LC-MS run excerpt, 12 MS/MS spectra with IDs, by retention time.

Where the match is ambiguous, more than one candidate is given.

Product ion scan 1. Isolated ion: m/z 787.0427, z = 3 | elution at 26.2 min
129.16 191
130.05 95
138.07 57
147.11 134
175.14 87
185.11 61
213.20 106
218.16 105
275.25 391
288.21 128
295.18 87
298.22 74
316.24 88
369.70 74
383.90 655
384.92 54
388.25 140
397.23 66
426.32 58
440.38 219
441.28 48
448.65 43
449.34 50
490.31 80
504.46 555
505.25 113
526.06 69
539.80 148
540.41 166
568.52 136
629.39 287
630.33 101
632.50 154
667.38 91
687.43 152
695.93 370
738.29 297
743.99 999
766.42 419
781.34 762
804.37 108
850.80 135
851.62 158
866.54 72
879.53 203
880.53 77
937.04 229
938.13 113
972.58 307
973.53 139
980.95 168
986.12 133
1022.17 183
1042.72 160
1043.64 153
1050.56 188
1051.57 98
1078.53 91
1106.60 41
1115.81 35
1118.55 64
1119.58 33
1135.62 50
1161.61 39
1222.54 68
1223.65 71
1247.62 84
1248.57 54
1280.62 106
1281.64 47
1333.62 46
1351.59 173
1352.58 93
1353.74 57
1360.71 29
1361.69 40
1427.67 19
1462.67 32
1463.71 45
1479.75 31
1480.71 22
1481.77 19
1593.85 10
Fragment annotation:
y1	147.11
y5(2+)	288.21
y6	738.29
y6(2+)	369.70
y9(2+)	504.46
y13	1462.67
b4	388.25
b9(2+)	449.34
b12	1223.65
b20(2+)	1050.56
y1-H2O	129.16
y10-H2O	1118.55
y11-NH3	1247.62
y14-H2O(2+)	804.37
b7-H2O	629.39
parent-H2O(3+)	781.34
b7-H2O 13C	630.33
y11-NH3 13C	1248.57
Top hit: KDGSCGVSYVVQEPGDYEVSIK
Confidence: 90%
Neutral mass: 2358.106 Da

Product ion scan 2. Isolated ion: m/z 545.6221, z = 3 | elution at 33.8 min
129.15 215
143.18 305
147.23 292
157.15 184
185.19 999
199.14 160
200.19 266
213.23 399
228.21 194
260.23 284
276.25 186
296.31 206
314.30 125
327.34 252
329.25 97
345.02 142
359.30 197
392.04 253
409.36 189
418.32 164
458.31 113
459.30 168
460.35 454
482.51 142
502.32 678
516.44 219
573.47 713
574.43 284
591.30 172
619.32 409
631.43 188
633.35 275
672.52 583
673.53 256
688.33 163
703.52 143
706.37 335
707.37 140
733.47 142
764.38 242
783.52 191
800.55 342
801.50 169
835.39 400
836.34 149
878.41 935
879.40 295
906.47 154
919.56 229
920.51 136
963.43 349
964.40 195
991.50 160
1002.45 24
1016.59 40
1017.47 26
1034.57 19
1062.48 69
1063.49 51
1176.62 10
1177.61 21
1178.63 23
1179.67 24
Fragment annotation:
y1	147.23
y2	260.23
y3	359.30
y4	460.35
y5	573.47
y6	672.52
y7	800.55
y9	1016.59
y11	1176.62
b4	459.30
b5	516.44
b6	619.32
b7	706.37
b8	835.39
b8(2+)	418.32
b9	963.43
b9(2+)	482.51
b10	1062.48
y1-H2O	129.15
y7-NH3	783.52
b8-H2O(2+)	409.36
a6	591.30
b13(2+) or b7-H2O	688.33
y5 13C	574.43
y6 13C	673.53
b7 13C	707.37
y7 13C	801.50
b8 13C	836.34
b9 13C	964.40
y9 13C	1017.47
b10 13C	1063.49
Top hit: SRSQGCSEQVLTVLK
Confidence: 90%
Neutral mass: 1633.844 Da

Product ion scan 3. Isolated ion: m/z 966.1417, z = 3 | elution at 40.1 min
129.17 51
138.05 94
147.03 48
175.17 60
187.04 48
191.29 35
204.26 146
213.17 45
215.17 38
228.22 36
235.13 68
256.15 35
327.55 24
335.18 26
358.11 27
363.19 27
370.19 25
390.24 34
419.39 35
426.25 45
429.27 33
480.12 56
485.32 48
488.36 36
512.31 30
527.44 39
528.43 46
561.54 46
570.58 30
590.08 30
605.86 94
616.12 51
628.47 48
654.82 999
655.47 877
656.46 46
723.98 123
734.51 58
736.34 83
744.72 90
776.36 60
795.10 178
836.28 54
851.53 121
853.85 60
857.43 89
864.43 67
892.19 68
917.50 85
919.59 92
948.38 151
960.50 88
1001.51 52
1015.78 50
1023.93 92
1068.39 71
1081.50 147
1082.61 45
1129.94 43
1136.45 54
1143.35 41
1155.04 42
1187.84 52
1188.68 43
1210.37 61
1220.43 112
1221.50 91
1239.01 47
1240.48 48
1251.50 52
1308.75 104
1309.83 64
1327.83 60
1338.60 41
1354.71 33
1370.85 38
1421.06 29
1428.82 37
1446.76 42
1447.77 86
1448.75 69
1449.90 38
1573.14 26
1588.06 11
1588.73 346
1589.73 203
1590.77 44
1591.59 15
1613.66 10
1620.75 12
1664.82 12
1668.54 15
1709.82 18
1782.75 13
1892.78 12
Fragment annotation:
y1	175.17
y3	390.24
y7	736.34
y8	851.53
y12	1354.71
y14	1588.73
y14(2+)	795.10
y22(2+)	1187.84
y25(2+)	1370.85
b7(2+)	419.39
b12	1308.75
b12(2+)	654.82
b18(2+)	1023.93
b19(2+)	1081.50
y9-H2O	948.38
b8-NH3	917.50
a1	129.17
parent-H2O(3+)	960.50
b12 13C	1309.83
y14 13C	1589.73
Top hit: RRIPVSQPGMADPHQLFDDTSSAQSR
Confidence: 99%
Chemical formula: C121H194N40O41S | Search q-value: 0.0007 | Neutral mass: 2895.403 Da | Order taken from the database: R2-P4, V5-Q7, P8-D12, P13-H14, Q15-D18, T20-A23, Q24-S25

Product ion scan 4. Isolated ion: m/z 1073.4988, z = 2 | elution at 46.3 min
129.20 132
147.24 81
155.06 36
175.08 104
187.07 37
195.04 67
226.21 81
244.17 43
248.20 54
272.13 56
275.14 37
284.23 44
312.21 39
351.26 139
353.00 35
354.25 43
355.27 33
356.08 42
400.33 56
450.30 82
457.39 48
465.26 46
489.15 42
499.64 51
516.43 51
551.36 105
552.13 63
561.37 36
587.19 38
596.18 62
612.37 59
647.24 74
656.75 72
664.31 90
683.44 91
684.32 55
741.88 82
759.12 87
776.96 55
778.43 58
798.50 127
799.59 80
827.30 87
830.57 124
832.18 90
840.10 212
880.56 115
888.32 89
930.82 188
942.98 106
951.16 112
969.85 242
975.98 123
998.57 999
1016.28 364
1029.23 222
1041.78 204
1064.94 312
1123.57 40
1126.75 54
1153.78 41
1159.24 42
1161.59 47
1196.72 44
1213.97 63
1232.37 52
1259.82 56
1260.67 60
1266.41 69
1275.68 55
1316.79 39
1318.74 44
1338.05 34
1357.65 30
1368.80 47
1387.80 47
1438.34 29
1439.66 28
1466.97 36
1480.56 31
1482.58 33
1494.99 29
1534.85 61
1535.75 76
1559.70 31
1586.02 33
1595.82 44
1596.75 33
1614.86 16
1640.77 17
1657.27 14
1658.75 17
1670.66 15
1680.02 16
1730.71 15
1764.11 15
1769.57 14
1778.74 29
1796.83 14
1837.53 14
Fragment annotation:
y1	147.24
y2	248.20
y3	351.26
y4	450.30
y5	551.36
y6	664.31
y8	880.56
y11	1259.82
y12	1387.80
y13	1534.85
b2	195.04
b6	612.37
b11	1266.41
b13	1482.58
b13(2+)	741.88
b14	1595.82
b14(2+)	798.50
y1-H2O	129.20
b15-H2O(2+)	840.10
b16-NH3	1778.74
b7 or y13-H2O(2+)	759.12
parent-H2O(2+)	1064.94
b14 13C	1596.75
Top hit: HGTNSDFQHELTDITVCTK
Confidence: 90%
Neutral mass: 2144.983 Da

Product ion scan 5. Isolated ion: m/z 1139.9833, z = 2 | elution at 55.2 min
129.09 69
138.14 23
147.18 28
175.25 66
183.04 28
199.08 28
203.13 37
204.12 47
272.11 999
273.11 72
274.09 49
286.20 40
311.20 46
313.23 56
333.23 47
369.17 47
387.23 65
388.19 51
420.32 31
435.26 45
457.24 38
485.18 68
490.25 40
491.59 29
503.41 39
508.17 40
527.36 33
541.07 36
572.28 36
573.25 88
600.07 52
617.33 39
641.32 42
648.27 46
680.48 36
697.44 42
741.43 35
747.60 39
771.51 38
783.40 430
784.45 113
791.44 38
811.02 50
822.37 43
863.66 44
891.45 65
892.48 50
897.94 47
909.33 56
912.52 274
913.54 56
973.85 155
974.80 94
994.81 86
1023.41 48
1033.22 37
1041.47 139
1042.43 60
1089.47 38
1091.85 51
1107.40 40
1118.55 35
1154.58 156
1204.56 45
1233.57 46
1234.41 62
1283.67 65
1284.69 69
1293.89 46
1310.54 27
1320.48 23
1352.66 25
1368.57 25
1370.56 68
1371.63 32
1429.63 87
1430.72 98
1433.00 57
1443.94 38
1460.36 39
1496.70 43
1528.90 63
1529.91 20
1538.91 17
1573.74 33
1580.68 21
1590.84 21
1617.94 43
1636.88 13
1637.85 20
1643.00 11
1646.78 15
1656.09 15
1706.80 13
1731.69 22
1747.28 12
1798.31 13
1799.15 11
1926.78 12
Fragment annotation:
y1	175.25
y2	272.11
y3	387.23
y5	573.25
y7	783.40
y8	912.52
y9	1041.47
y10	1154.58
y11	1283.67
y12	1370.56
y15(2+)	822.37
b10	909.33
b15	1496.70
b17	1706.80
y3-H2O	369.17
y9-H2O	1023.41
y12-H2O	1352.66
b4-H2O	313.23
b10-H2O	891.45
b12-H2O	1107.40
y7 13C	784.45
y8 13C	913.54
y9 13C	1042.43
y12 13C	1371.63
Top hit: GSVSDCSDGTSELEEPLGEDPR
Confidence: 90%
Neutral mass: 2277.952 Da

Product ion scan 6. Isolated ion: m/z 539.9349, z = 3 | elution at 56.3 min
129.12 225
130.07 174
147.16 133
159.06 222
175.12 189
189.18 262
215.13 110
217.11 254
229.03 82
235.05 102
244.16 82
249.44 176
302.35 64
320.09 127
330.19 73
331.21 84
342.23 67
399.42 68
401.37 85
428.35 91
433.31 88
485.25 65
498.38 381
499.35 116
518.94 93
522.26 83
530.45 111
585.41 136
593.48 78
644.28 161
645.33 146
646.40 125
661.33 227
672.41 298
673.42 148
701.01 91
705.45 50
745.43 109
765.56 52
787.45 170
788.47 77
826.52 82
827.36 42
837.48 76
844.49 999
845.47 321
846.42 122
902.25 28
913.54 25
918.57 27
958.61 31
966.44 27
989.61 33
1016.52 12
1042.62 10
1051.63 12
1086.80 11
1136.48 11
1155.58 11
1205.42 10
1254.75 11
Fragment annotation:
y1	175.12
y3	401.37
y4	498.38
y5	585.41
y6	672.41
y7	787.45
y8	844.49
y11(2+)	593.48
b2	217.11
b3	320.09
b4	433.31
b6	661.33
b6(2+)	331.21
b6-NH3	644.28
a2	189.18
y4 13C	499.35
y6 13C	673.42
y7 13C	788.47
y8 13C	845.47
Top hit: SECLNNIGDSSPLIR
Confidence: 90%
Neutral mass: 1616.783 Da

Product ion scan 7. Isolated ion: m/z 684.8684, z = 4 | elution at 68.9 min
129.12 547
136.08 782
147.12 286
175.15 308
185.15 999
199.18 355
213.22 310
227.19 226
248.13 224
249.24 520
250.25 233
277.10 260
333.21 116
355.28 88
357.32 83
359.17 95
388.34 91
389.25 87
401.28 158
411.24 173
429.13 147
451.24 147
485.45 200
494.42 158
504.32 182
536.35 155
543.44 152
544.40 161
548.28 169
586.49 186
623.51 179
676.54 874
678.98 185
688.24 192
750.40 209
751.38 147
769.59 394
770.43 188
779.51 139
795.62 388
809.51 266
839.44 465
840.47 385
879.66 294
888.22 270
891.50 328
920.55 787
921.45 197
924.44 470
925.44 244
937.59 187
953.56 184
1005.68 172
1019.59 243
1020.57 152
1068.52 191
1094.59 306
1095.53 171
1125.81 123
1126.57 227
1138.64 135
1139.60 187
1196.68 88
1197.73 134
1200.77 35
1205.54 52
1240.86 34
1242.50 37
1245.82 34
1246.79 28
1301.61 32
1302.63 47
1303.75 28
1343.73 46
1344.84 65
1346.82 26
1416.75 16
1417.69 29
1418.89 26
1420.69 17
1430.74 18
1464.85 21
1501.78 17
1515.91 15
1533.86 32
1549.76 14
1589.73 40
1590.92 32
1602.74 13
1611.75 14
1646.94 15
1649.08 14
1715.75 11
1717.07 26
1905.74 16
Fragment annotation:
y1	175.15
y3	411.24
y4	548.28
y7	891.50
y8	1019.59
y10	1245.82
y10(2+)	623.51
y11(2+)	688.24
y12(2+)	769.59
b3	357.32
b8(2+)	494.42
y11-H2O(2+)	678.98
b9-H2O	1068.52
b11-H2O	1344.84
imm Y	136.08
y8 13C	1020.57
y10 13C	1246.79
Top hit: KEVMKQQDVIYELIQTELHHVR
Confidence: 99%
Chemical formula: C121H198N34O36S | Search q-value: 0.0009 | Neutral mass: 2735.444 Da | Order taken from the database: K1-V3, M4-D8, V9-I10, T16-L18, H20-V21

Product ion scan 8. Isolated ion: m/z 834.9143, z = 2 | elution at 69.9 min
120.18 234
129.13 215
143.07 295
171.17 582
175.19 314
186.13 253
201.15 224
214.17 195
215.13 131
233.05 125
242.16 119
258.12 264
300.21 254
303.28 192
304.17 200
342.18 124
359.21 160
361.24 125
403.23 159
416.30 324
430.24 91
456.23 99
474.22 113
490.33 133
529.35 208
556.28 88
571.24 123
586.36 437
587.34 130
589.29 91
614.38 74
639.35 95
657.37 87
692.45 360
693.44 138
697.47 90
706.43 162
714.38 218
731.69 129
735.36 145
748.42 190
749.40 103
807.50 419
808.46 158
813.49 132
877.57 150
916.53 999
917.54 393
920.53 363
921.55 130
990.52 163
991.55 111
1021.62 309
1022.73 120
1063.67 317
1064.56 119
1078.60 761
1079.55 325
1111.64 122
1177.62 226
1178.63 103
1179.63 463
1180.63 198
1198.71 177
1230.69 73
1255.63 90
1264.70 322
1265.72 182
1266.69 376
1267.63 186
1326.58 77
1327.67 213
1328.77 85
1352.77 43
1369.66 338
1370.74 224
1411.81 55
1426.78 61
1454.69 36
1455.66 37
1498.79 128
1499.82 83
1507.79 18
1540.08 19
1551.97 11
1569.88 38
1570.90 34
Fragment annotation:
y1	175.19
y2	303.28
y3	416.30
y4	529.35
y5	692.45
y6	807.50
y7	920.53
y8	1021.62
y9	1078.60
y10	1179.63
y11	1266.69
y12	1369.66
y13	1498.79
y14	1569.88
b2	171.17
b3	300.21
b4	403.23
b5	490.33
y12-NH3	1352.77
a2	143.07
y5 13C	693.44
y6 13C	808.46
y7 13C	921.55
y8 13C	1022.73
y9 13C	1079.55
y10 13C	1180.63
y11 13C	1267.63
y12 13C	1370.74
y13 13C	1499.82
y14 13C	1570.90
Top hit: VAECSTGTLDYILQR
Confidence: 90%
Neutral mass: 1667.814 Da

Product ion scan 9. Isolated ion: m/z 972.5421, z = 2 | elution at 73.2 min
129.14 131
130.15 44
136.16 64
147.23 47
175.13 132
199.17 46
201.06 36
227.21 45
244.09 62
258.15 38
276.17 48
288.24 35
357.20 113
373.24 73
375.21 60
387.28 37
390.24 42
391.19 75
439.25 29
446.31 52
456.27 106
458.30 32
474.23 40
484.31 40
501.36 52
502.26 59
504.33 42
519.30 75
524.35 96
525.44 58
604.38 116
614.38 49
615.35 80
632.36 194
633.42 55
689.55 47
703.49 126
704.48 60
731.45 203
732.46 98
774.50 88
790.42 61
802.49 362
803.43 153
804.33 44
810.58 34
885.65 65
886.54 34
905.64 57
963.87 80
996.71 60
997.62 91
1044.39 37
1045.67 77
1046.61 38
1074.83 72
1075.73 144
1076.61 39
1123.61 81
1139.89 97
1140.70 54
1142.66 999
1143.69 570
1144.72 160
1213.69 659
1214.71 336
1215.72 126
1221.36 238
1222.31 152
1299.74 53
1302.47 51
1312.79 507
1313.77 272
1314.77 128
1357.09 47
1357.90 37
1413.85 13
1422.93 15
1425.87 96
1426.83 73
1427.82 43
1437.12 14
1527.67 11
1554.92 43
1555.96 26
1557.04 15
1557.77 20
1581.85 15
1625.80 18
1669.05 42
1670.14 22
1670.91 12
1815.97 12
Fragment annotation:
y1	175.13
y2	288.24
y3	387.28
y4	458.30
y10	1045.67
y11	1142.66
y12	1213.69
y13	1312.79
y14	1425.87
y15	1554.92
y16	1669.05
y17	1815.97
b2	276.17
b3	390.24
b4	519.30
b5	632.36
b6	731.45
b15	1557.77
b2-H2O	258.15
b3-NH3	373.24
b4-H2O	501.36
b4-NH3	502.26
b5-H2O	614.38
b5-NH3	615.35
a5	604.38
a6	703.49
a7	774.50
y7 or b7	802.49
b5 13C	633.42
b6 13C	732.46
y10 13C	1046.61
y11 13C	1143.69
y12 13C	1214.71
y13 13C	1313.77
y14 13C	1426.83
y15 13C	1555.96
y16 13C	1670.14
Top hit: KFNEIVAPGSVQCLAVLR
Confidence: 90%
Neutral mass: 1943.070 Da

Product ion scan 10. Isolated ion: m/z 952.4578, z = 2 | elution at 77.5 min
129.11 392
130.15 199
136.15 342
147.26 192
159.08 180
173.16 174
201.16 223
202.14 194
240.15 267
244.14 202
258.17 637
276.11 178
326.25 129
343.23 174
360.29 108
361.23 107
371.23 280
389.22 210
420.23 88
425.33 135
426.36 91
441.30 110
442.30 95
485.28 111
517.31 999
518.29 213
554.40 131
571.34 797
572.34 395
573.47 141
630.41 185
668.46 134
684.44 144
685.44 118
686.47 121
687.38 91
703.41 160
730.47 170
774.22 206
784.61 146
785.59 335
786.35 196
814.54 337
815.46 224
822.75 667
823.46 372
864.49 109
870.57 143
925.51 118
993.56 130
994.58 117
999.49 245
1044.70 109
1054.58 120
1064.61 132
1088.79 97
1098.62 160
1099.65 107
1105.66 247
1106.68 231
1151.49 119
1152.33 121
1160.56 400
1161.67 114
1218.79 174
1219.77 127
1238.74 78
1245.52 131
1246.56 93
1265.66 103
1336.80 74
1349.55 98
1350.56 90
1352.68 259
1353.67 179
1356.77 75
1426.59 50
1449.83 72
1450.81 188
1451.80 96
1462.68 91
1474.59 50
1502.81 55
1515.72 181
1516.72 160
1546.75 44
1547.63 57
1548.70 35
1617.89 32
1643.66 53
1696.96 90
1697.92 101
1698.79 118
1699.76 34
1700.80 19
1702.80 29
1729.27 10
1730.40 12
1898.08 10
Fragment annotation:
y1	147.26
y4	420.23
y5	517.31
y6	630.41
y8	864.49
y9	993.56
y10	1064.61
y11	1151.49
y12	1265.66
y13	1352.68
y14	1515.72
b3	276.11
b4	389.22
y1-H2O	129.11
b3-H2O	258.17
b4-H2O	371.23
b8-NH3	823.46
imm Y	136.15
y5 13C	518.29
y13 13C	1353.67
y14 13C	1516.72
Top hit: SSTIYSNSAESFLPGICK
Confidence: 90%
Neutral mass: 1902.901 Da

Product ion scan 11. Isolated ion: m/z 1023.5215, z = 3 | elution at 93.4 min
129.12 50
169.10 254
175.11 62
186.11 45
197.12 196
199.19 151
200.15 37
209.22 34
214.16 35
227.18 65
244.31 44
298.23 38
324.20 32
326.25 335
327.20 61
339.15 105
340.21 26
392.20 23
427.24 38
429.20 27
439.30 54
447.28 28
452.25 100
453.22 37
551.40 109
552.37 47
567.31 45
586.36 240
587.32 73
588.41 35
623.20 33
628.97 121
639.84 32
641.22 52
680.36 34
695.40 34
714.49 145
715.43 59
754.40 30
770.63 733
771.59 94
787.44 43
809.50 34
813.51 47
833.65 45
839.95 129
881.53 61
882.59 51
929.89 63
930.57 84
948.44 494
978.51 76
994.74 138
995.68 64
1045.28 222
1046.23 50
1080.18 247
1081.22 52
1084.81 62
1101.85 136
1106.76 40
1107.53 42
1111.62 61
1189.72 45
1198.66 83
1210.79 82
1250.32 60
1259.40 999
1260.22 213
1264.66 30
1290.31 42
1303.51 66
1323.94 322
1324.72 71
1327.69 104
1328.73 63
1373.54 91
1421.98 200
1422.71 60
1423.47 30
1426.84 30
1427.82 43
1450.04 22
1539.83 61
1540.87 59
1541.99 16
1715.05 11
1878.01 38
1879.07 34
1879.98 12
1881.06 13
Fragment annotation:
y1	175.11
y10(2+)	628.97
y13	1539.83
y13(2+)	770.63
y16(2+)	929.89
y17(2+)	994.74
y18(2+)	1045.28
y19(2+)	1101.85
y22(2+)	1259.40
y22(3+)	839.95
y23(2+)	1323.94
y24(2+)	1373.54
y25(2+)	1421.98
y25(3+)	948.44
b2	227.18
b3	324.20
y6-H2O	787.44
b2-H2O	209.22
a2	199.19
y21(2+) or b11	1210.79
y13 13C	1540.87
Top hit: LLPVEPCDLTEGFDPSVPPRTPQEYLR
Confidence: 90%
Neutral mass: 3067.543 Da

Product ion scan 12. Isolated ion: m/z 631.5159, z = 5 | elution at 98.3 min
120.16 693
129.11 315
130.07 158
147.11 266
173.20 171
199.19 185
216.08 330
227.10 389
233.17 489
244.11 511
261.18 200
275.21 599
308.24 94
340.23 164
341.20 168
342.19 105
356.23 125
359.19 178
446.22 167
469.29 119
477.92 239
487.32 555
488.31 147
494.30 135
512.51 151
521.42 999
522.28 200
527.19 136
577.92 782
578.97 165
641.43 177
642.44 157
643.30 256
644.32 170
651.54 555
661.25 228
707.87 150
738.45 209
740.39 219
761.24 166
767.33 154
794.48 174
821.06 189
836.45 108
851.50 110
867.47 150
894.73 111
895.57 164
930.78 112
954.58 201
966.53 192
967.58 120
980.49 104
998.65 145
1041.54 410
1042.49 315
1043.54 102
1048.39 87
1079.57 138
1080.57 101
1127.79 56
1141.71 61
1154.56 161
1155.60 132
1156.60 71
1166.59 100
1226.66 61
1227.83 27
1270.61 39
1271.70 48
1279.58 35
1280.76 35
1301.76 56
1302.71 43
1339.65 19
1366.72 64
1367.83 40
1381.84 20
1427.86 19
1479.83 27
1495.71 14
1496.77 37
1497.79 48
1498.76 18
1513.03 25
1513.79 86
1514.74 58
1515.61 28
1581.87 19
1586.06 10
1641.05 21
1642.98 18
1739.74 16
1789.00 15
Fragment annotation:
y1	147.11
y2	275.21
y4	487.32
y6	738.45
y7	851.50
y8	954.58
y8(2+)	477.92
y9	1041.54
y9(2+)	521.42
y10	1154.56
y10(2+)	577.92
y11	1301.76
y11(2+)	651.54
y12(2+)	707.87
y14	1641.05
y14(2+)	821.06
y15(2+)	894.73
y17(2+)	998.65
y19(3+)	761.24
y20(3+)	794.48
b2	244.11
b3	359.19
b4	446.22
b6	661.25
b12	1366.72
b13	1513.79
b15	1739.74
y1-H2O	129.11
y4-H2O	469.29
b2-NH3	227.10
b3-H2O	341.20
b6-H2O	643.30
b13-H2O	1495.71
b13-NH3	1496.77
a2	216.08
imm F	120.16
y4 13C	488.31
y9 13C	1042.49
y10 13C	1155.60
y11 13C	1302.71
b12 13C	1367.83
b13 13C	1514.74
Top hit: NEDSQSIVWVHAFPELFLSCLNHPDKK
Confidence: 90%
Neutral mass: 3152.543 Da

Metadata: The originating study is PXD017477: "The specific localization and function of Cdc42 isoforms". The sample material stems from Homo sapiens. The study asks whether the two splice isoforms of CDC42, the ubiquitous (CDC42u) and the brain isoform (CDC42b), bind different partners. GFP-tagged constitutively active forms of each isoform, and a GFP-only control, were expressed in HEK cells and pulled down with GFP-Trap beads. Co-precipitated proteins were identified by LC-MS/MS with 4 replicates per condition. GFP-Trap pull-down from transfected HEK cell lysates, on-bead trypsin/LysC digestion, C18 StageTip desalting; nanoLC C18 50 cm, 100 min gradient, Orbitrap Fusion with HCD and ion-trap MS/MS; Sequest HT/Proteome Discoverer search results (.msf). For digestion, trypsin was used. Spectra from Orbitrap Fusion, fragmentation method HCD. Fragment m/z values are accurate only to about 0.5.